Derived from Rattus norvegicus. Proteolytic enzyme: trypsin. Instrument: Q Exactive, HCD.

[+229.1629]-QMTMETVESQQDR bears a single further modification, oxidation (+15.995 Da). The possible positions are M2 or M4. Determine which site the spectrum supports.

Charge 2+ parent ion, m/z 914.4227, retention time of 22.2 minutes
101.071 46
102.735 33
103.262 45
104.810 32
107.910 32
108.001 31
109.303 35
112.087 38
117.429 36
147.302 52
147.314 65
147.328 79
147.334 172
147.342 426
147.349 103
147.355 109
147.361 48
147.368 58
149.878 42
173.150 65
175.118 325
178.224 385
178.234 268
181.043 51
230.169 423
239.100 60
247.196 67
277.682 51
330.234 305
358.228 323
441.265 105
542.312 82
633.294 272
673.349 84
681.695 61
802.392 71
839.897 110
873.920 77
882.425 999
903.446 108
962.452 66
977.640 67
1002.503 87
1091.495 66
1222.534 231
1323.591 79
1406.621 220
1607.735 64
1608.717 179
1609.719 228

Modification at M2 explains y10 at 1222.534 and y11 at 1323.591; modification at M4 does not. Site assignment: M2 ([+229.1629]-QM[+15.9949]TMETVESQQDR).

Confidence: near certain, 98%
Labelled peaks:
101.07 → Q immonium
112.09 → R-NH3 immonium
175.12 → y1
230.17 → tag ion
330.23 → a1
358.23 → b1
441.27 → b2-CH4SO
542.31 → b3-CH4SO
633.29 → y5
673.35 → b4-CH4SO
802.39 → b5-CH4SO
882.43 → precursor-CH4SO++
903.45 → b6-CH4SO
962.45 → y8
1091.50 → y9
1222.53 → y10
1323.59 → y11
1406.62 → y12-CH4SO